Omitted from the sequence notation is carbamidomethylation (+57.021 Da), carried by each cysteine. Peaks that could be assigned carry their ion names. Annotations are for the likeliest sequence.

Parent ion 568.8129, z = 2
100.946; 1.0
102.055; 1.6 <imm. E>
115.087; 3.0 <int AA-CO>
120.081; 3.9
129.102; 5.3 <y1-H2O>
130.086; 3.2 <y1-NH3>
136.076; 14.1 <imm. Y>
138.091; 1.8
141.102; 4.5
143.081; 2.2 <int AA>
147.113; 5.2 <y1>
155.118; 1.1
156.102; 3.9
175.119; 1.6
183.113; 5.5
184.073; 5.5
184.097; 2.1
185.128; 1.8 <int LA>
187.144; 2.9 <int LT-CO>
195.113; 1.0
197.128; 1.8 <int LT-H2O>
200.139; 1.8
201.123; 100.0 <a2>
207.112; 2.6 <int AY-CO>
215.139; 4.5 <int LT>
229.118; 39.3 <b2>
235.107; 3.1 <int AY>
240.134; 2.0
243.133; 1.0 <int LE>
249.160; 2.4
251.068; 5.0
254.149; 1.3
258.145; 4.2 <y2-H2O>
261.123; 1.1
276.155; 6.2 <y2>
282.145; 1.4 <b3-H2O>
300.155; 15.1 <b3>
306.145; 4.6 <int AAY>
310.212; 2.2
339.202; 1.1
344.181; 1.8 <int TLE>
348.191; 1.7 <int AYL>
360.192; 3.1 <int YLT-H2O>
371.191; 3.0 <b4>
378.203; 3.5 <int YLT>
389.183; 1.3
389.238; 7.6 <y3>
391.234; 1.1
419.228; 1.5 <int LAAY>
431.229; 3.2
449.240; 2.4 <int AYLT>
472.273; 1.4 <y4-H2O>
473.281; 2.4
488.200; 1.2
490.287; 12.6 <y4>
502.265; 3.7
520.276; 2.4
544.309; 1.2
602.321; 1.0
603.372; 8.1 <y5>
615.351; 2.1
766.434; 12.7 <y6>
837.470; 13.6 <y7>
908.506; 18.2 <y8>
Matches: {"DLAAYLTLEK": "very strong, 99%"}
Molecular formula: C52H85N11O17
Calculated mass: 1135.6125 Da
Mass error: -1.1 ppm
Explained intensity: 82%
Bond coverage: 8 of 9
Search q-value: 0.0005
Species: Chlorella vulgaris
Order not fixed by the main ion series: D1-L2

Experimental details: Species: Chlorella vulgaris. Experimental condition: material: whole cells; treatment: spark discharge; extract: pellet; time: directly processed. Enzyme used for proteolysis: trypsin. Instrument and fragmentation method: Q Exactive, HCD.